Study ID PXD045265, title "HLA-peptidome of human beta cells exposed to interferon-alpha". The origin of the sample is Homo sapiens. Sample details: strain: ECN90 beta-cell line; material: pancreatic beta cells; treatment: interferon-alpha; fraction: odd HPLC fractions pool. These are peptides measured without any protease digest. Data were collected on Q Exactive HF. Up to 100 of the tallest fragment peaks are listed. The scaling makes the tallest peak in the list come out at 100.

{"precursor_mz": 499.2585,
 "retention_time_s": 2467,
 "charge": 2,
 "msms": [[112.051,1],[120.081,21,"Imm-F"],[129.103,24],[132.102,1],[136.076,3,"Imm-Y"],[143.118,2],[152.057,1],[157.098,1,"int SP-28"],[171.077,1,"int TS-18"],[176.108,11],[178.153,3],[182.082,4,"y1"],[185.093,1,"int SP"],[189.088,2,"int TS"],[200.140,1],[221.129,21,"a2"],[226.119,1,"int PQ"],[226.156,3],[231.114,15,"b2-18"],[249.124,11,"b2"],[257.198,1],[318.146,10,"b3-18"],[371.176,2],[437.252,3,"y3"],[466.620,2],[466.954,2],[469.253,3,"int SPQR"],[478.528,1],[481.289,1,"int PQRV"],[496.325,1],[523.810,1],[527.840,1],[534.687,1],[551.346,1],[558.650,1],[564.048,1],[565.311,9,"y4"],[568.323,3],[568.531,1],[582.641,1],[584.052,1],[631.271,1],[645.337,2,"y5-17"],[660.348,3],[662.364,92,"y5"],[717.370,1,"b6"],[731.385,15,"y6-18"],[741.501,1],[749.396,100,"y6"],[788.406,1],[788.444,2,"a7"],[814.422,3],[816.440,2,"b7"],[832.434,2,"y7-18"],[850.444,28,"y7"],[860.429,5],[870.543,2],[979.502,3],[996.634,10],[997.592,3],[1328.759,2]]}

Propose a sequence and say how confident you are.
FTSPQRVY - 99%

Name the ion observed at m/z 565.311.
What appears at m/z 565.311 is y4, namely the last 4 residues (QRVY), charge 1+.

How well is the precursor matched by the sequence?
Error -0.4 ppm vs. calculated m/z 499.2587.

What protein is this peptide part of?
Protein unc-50 homolog (UNC50, Q53HI1), residues 57 to 64.

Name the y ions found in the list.
y1, y3, y4, y5, y6 and y7.